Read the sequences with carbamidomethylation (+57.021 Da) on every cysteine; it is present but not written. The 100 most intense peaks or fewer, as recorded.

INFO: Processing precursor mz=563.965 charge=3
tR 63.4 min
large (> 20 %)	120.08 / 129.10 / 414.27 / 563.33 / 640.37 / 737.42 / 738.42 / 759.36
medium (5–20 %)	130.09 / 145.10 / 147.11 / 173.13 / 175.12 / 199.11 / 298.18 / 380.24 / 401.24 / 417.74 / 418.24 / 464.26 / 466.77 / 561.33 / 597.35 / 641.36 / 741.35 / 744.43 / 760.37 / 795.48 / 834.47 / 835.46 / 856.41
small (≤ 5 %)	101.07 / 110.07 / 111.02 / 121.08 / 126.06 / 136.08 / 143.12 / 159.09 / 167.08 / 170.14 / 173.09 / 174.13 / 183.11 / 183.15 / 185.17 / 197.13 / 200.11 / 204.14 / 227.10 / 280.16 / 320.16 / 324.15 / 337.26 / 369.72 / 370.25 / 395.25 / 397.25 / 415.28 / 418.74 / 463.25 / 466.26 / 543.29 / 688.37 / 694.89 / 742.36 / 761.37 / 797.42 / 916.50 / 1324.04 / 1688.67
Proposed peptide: KLWDTDPPPPEPLGK (99%)
PTMs: none | Elemental formula: C79H120N18O23 | Calculated monoisotopic mass: 1688.8774 Da | Matched intensity: 54% | Bonds covered: 8 of 14 | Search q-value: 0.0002 | Organism: Drosophila melanogaster | Measured neutral mass: 1688.873 Da | Stretches of unproven order: K1-D4, T5-D6, P10-E11, P12-L13
Peaks accounted for:
mz,ion
737.42,y7
759.36,b6
414.27,y4
640.37,y6
129.10,y1-H2O
738.42,y7 13C
760.37,b6 13C
834.47,y8
741.35,b6-H2O
147.11,y1
417.74,y8 2+
856.41,b7
641.36,y6 13C
199.11,internal PE-CO
130.09,y1-NH3
543.29,b4
397.25,y4-NH3
324.15,internal PPE
466.26,y9 2+
227.10,internal PE
742.36,b6-H2O 13C
204.14,y2
159.09,W immonium
761.37,b6 13C2
200.11,internal PE-CO 13C
415.28,y4 13C

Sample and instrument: The sample originates from Drosophila melanogaster. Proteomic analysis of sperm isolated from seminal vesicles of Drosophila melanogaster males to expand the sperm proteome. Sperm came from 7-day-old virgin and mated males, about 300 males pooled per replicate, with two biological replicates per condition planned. Experimental condition: strain: w1118; material: sperm from seminal vesicles; time: 7 days old; medium: cornmeal medium. Cleaved with trypsin. Data acquired on Q Exactive.